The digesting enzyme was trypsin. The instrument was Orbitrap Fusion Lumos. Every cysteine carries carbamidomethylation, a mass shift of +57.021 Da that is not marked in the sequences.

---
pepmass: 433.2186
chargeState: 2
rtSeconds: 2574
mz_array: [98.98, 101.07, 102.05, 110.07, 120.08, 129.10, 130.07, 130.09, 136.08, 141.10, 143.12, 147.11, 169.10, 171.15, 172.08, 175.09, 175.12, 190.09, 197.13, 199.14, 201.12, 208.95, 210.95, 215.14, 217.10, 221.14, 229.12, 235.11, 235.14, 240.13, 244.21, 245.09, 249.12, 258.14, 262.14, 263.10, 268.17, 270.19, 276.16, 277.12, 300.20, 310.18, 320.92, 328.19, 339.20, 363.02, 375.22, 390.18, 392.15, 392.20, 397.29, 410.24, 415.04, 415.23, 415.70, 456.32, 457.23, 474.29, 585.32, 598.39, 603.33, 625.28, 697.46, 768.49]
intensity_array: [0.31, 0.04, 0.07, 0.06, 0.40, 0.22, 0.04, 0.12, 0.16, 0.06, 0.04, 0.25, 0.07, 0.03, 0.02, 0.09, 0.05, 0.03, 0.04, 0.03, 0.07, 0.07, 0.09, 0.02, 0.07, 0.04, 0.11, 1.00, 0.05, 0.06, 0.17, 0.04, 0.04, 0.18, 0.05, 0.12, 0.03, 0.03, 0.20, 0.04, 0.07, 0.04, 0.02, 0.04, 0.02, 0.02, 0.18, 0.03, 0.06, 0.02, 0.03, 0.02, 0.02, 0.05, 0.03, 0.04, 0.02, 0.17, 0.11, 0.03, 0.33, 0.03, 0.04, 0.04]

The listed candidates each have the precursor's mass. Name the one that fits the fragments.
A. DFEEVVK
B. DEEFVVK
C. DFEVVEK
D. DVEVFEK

Select C (DFEVVEK).

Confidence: 99%
Peak annotations: immonium E 102.05 | immonium F 120.08 | y1-H2O+ 129.10 | y1-NH3+ 130.09 | y1+ 147.11 | internal VV-CO 171.15 | internal VV 199.14 | internal EV-CO 201.12 | internal EV 229.12 | a2+ 235.11 | b2-H2O+ 245.09 | internal FE-CO 249.12 | y2-H2O+ 258.14 | b2+ 263.10 | y2+ 276.16 | internal FE 277.12 | internal EVV-H2O 310.18 | internal EVV 328.19 | y3+ 375.22 | b3+ 392.15 | internal EVVE 457.23 | y4+ 474.29 | y5-H2O+ 585.32 | y5+ 603.33